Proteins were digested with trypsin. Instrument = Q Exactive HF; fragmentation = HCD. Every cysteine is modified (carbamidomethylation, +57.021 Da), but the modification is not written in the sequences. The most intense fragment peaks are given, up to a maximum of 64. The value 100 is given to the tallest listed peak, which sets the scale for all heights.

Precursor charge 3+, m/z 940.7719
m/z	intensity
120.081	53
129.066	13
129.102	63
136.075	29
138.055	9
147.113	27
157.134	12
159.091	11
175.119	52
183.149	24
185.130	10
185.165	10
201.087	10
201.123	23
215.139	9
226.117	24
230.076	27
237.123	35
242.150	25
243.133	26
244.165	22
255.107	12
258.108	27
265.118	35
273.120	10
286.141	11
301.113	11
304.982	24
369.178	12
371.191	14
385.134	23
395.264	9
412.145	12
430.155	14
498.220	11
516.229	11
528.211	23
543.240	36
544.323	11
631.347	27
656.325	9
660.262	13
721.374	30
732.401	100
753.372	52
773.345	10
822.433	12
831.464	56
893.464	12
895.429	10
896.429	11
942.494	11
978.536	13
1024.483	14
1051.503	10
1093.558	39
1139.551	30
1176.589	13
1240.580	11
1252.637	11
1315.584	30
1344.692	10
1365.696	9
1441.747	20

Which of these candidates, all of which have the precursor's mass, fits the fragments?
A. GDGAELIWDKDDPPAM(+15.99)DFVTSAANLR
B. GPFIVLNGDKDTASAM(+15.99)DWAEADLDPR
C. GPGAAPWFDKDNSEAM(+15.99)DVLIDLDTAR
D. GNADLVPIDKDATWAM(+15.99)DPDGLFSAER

A. Totals of matched b and y ions: 16 for A, 1 for B, 1 for C and 1 for D.

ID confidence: firm, 99%
Assignments: y1 175.119, y5 544.323, y6 631.347, y7 732.401, y8 831.464, y9 978.536, y10 1093.558, y11 1240.580, y14++ 753.372, y20++ 1139.551, b3 230.076, b4 301.113, b5 430.155, b6 543.240, b7 656.325, b12 1315.584, y13-CH4SO 1344.692, y14-CH4SO 1441.747, y14-CH4SO++ 721.374, b5-H2O 412.145, a4 273.120, int. GA 129.066, int. AE 201.087, int. VT 201.123, int. EL-CO 215.139, int. EL 243.133, int. GAE 258.108, int. GAEL 371.191, int. PPAM(+15.99)D 528.211, imm. F 120.081, imm. W 159.091